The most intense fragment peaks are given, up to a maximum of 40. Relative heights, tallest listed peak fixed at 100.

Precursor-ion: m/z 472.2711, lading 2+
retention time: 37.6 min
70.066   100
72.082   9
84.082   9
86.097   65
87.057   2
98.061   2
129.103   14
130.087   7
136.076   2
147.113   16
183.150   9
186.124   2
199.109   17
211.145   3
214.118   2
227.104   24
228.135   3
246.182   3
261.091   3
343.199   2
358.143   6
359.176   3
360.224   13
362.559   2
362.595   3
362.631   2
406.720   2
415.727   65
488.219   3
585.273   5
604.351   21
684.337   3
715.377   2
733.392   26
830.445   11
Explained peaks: 147.113 [y1]; 246.182 [y2]; 360.224 [y3]; 604.351 [y5]; 733.392 [y6]; 830.445 [y7]; 415.727 [y7²⁺]; 211.145 [b2]; 129.103 [y1-H2O]; 130.087 [y1-NH3]; 343.199 [y3-NH3]; 715.377 [y6-H2O]; 406.720 [y7-H2O²⁺]; 183.150 [a2]; 186.124 [int(NV-CO)]; 199.109 [int(PE-CO)]; 214.118 [int(NV)]; 227.104 [int(PE)]; 228.135 [int(IN)]; 261.091 [int(EM)]; 358.143 [int(PEM)]; 359.176 [int(MIN)]; 488.219 [int(EMIN)]; 585.273 [int(PEMIN)]; 684.337 [int(PEMINV)]; 70.066 [imm. P]; 72.082 [imm. V]; 84.082 [imm. K-NH3]; 86.097 [imm. L/I]; 87.057 [imm. N]
Possible identities:
- LPEMINVK (prob. 0.99)
Molecular formula: C42H74N10O12S; Monoisotopic mass: 942.5208 Da; Intensity explained: 98%; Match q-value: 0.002; Protein: PH domain-containing protein DDB_G0275795 (DDB_G0275795, Q1ZXL0); Protein positions: 172-179; Precursor neutral mass: 942.528 Da; Order not fixed by the main ion series: M4-I5

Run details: Sample origin: Dictyostelium discoideum. Enzyme: trypsin. Spectra were recorded on Q Exactive using HCD fragmentation.